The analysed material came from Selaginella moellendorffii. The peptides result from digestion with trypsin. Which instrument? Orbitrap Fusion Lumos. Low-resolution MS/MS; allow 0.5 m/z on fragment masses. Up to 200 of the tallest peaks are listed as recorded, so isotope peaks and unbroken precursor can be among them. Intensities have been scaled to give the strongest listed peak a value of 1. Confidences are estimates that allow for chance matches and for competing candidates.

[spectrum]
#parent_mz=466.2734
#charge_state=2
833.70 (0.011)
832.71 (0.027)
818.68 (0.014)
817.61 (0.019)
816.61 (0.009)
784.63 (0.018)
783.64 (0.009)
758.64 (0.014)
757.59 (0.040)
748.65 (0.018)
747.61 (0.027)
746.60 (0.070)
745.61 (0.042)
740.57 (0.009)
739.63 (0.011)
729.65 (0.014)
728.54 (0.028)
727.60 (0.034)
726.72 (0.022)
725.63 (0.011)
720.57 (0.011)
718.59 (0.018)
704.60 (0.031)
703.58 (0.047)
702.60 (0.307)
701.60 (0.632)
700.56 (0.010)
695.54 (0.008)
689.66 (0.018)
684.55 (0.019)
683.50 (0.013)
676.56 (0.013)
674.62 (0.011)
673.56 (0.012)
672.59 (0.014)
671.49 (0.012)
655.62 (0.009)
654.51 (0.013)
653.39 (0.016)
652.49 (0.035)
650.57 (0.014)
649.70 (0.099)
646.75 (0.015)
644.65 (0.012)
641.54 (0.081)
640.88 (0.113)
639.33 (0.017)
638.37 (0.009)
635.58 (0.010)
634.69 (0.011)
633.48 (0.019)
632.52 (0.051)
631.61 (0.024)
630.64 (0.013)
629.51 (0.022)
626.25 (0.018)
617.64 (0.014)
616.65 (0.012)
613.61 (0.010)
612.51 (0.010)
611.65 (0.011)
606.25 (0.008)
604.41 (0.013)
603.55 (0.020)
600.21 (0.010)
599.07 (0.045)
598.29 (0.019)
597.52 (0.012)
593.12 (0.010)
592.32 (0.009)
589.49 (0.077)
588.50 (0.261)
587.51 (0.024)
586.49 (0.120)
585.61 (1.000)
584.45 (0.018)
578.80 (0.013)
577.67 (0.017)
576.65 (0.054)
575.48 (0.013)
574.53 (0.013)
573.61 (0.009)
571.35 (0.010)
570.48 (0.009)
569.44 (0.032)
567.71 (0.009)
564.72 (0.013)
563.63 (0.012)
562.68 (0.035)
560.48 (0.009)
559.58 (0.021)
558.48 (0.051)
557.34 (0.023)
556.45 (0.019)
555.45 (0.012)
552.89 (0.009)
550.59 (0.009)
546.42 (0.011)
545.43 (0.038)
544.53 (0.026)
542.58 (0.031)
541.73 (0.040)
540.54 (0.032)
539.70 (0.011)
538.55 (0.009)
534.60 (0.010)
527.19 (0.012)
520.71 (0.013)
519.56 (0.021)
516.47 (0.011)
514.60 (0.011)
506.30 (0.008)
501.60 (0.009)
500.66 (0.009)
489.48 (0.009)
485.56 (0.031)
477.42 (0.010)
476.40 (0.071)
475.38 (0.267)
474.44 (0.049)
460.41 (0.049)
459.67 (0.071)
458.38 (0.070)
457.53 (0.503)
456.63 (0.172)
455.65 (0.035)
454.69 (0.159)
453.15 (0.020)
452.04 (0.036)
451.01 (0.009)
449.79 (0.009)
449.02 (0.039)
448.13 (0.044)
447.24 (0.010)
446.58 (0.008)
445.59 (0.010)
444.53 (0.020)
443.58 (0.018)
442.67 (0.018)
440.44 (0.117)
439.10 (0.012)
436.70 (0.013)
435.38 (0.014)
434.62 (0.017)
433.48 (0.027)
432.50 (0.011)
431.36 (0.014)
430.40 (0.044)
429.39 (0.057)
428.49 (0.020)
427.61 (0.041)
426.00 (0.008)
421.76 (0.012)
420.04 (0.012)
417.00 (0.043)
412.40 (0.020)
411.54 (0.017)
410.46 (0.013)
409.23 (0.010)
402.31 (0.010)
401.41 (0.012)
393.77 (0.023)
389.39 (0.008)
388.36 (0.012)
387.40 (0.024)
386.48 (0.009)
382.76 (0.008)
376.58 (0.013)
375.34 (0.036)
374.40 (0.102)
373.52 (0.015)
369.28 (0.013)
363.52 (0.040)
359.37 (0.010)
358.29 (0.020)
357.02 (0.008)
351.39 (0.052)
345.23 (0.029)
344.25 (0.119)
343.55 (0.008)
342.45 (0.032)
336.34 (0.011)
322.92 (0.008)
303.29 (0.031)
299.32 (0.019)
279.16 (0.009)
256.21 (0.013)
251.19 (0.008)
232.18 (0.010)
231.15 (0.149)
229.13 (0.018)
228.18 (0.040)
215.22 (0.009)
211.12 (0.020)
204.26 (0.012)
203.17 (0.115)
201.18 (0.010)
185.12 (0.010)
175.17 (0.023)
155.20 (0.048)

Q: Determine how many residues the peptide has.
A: Residue count: 8.

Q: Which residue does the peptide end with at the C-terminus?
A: Residue: arginine (R).

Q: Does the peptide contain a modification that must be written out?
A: The answer is no.

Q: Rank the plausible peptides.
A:
- VMLLTAQR: near certain, 99%

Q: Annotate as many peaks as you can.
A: 175.17 (y1); 203.17 (a2); 231.15 (b2); 303.29 (y2); 344.25 (b3); 374.40 (y3); 375.34 (y3 M+1); 440.44 (b4-NH3); 457.53 (parent-H2O^2); 475.38 (y4); 476.40 (y4 M+1); 540.54 (b5-H2O); 558.48 (b5); 559.58 (b5 M+1); 588.50 (y5); 589.49 (y5 M+1); 629.51 (b6); 701.60 (y6); 702.60 (y6 M+1); 757.59 (b7); 758.64 (b7 M+1)

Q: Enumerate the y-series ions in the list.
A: y1, y2, y3, y4, y5 and y6.

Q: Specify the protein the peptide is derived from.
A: SIS domain-containing protein (SELMODRAFT_117788, D8SIX9), residues 86 to 93; it is shared, with other genes numbering 1.

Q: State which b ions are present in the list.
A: b2, b3, b5, b6 and b7.